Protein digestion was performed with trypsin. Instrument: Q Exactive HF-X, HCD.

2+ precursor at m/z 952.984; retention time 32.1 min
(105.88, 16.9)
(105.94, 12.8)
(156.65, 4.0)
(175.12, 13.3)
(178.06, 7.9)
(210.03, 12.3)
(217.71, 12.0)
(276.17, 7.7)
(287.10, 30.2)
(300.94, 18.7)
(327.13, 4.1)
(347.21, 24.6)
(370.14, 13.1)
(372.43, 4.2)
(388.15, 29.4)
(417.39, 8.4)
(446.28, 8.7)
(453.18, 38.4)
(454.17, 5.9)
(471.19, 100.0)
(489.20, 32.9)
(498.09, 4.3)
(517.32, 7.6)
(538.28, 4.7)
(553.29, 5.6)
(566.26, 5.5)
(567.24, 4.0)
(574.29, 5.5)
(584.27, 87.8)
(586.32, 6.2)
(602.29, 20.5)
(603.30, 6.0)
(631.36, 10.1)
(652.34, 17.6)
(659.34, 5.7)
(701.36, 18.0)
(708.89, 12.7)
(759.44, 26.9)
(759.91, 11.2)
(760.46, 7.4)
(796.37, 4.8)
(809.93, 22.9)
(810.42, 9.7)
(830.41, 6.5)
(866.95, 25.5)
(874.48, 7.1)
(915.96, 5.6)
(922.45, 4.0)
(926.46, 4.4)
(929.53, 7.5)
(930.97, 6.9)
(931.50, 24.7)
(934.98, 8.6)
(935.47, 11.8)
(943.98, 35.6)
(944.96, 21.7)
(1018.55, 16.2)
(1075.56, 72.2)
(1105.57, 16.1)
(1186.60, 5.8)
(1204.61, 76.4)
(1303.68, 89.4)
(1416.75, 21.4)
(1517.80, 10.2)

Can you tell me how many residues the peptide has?
The peptide is 18 residues long.

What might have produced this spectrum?
(+57.02)-DNTTIVEGSGDKNAVATR (probable)

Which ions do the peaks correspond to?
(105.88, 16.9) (?)
(105.94, 12.8) (?)
(156.65, 4.0) (?)
(175.12, 13.3) (y1)
(178.06, 7.9) (?)
(210.03, 12.3) (?)
(217.71, 12.0) (?)
(276.17, 7.7) (y2)
(287.10, 30.2) (b2)
(300.94, 18.7) (?)
(327.13, 4.1) (?)
(347.21, 24.6) (y3)
(370.14, 13.1) (b3-H2O)
(372.43, 4.2) (?)
(388.15, 29.4) (b3)
(417.39, 8.4) (?)
(446.28, 8.7) (y4)
(453.18, 38.4) (?)
(454.17, 5.9) (?)
(471.19, 100.0) (b4-H2O)
(489.20, 32.9) (b4)
(498.09, 4.3) (?)
(517.32, 7.6) (y5)
(538.28, 4.7) (y11 2+)
(553.29, 5.6) (?)
(566.26, 5.5) (?)
(567.24, 4.0) (?)
(574.29, 5.5) (a5)
(584.27, 87.8) (b5-H2O)
(586.32, 6.2) (?)
(602.29, 20.5) (b5)
(603.30, 6.0) (?)
(631.36, 10.1) (y6)
(652.34, 17.6) (y13 2+)
(659.34, 5.7) (?)
(701.36, 18.0) (b6)
(708.89, 12.7) (y14 2+)
(759.44, 26.9) (y7)
(759.91, 11.2) (?)
(760.46, 7.4) (?)
(796.37, 4.8) (?)
(809.93, 22.9) (y16 2+)
(810.42, 9.7) (?)
(830.41, 6.5) (b7)
(866.95, 25.5) (y17 2+)
(874.48, 7.1) (y8)
(915.96, 5.6) (?)
(922.45, 4.0) (?)
(926.46, 4.4) (?)
(929.53, 7.5) (?)
(930.97, 6.9) (?)
(931.50, 24.7) (y9)
(934.98, 8.6) (?)
(935.47, 11.8) (?)
(943.98, 35.6) (precursor-H2O 2+)
(944.96, 21.7) (?)
(1018.55, 16.2) (y10)
(1075.56, 72.2) (y11)
(1105.57, 16.1) (?)
(1186.60, 5.8) (y12-H2O)
(1204.61, 76.4) (y12)
(1303.68, 89.4) (y13)
(1416.75, 21.4) (y14)
(1517.80, 10.2) (y15)